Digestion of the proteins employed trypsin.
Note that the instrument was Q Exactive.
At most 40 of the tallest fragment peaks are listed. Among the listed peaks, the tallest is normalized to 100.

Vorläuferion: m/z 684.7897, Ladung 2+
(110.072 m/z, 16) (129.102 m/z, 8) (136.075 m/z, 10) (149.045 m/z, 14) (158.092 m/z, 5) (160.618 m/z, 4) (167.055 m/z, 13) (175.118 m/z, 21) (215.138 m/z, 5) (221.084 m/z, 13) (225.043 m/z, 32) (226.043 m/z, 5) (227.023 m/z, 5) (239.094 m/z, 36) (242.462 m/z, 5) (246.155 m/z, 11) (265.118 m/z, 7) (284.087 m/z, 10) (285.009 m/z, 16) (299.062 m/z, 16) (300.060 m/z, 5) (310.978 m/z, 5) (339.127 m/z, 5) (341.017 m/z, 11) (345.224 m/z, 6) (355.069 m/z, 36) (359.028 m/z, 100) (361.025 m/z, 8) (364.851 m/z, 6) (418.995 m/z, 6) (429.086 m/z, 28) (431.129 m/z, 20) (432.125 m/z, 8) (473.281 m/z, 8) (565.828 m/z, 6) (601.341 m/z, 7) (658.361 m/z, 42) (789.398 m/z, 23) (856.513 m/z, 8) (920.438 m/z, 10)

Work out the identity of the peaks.
175.118 y1 | 246.155 y2 | 345.224 y3 | 473.281 y4 | 601.341 y5 | 658.361 y6 | 789.398 y7 | 920.438 y8 | 158.092 y1-NH3 | 284.087 b3-H2O

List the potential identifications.
1) EGDM(+15.99)MMGQQVAR, high, 98%

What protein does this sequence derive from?
Prostaglandin reductase 1 (PTGR1, A0A8C0MR59), residues 59 to 70.